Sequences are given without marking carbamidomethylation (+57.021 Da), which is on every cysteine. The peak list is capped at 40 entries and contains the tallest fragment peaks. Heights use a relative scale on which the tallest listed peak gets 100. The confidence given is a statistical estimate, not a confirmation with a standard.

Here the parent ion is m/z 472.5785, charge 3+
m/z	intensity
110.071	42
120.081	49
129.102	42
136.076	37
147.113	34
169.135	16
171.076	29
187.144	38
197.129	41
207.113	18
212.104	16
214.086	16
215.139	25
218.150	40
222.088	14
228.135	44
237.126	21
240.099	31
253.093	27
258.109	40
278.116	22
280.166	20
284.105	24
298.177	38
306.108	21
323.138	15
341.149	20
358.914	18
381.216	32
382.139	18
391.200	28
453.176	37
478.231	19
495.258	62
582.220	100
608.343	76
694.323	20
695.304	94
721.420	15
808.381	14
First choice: AEHDQ(deam)LLLNYAK (high, 99%)
Modified residues: deamidation on Q5
Theoretical neutral mass: 1414.7092 Da
Cleavages seen: 8 of 11
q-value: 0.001
Protein match: Lamin-B1 (LMNB1, P20700)
Species: Homo sapiens
Order taken from the database: A1-D4
Peaks accounted for: 582.22 [b5], 695.30 [b6], 608.34 [y5], 495.26 [y4], 228.14 [int(LN)], 110.07 [Imm-H], 129.10 [y1-H2O], 218.15 [y2], 136.08 [Imm-Y], 453.18 [b4], 147.11 [y1], 381.22 [y3], 391.20 [int(LNY)], 253.09 [int(HD)], 278.12 [int(NY)], 478.23 [y4-NH3], 382.14 [int(EHD)], 721.42 [y6], 808.38 [b7]

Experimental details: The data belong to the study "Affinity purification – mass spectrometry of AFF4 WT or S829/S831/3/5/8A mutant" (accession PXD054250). The biological material was derived from Homo sapiens. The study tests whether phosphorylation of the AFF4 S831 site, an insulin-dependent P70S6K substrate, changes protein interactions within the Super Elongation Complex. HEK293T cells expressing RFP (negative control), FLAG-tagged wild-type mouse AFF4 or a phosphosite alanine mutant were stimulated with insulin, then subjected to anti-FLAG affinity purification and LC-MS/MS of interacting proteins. Conditions of this sample: strain: HEK293T; material: cells; treatment: insulin; dose: 100 nM; time: 30 min; extract: anti-FLAG immunoprecipitation. Peptides were generated by digestion with trypsin. Which instrument? Orbitrap Fusion Lumos. The peak lists were processed by MaxQuant, which moves fragments of known charge to their 1+ m/z.